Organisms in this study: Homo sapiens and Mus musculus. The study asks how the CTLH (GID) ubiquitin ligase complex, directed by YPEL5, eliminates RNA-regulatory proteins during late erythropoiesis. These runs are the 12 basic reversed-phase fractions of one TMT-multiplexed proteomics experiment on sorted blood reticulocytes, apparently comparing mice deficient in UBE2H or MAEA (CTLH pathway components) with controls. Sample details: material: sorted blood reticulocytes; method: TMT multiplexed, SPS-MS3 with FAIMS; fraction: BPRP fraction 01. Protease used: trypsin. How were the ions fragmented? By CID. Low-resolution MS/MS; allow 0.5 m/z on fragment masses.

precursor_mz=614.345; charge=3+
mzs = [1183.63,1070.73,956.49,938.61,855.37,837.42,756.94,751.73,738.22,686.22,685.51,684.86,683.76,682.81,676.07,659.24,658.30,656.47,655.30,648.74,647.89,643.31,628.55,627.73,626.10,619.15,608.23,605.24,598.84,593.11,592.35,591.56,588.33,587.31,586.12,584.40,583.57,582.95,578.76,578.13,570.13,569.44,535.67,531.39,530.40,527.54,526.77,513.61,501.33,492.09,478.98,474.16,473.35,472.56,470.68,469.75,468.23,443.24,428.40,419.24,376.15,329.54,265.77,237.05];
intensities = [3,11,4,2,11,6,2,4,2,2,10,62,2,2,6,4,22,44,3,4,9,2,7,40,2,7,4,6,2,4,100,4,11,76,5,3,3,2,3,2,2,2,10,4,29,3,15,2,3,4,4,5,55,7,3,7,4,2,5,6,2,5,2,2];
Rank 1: (tmt)-FDYTVTNLAGGPK(tmt)
Estimated confidence: 99%
Runners-up: none found
Modifications: a TMT 6/10/11-plex tag on the N-terminus and a TMT 6/10/11-plex tag on K13; Elemental formula: C79[13C]8H135N17[15N]2O24; Calculated mass: 1840.0136 Da; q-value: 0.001; Measured neutral mass: 1840.013 Da
Explained peaks: 376.15 = y1, 473.35 = y2, 526.77 = b7-H2O++, 530.40 = y3, 531.39 = y3 M+1, 535.67 = b7++, 569.44 = y4-H2O, 587.31 = y4, 588.33 = y4 M+1, 592.35 = b8++, 627.73 = b9++, 655.30 = b3, 656.47 = b10++, 658.30 = y5, 659.24 = y5 M+1, 684.86 = b11++, 837.42 = b5-H2O, 855.37 = b5, 956.49 = b6, 1070.73 = b7, 1183.63 = b8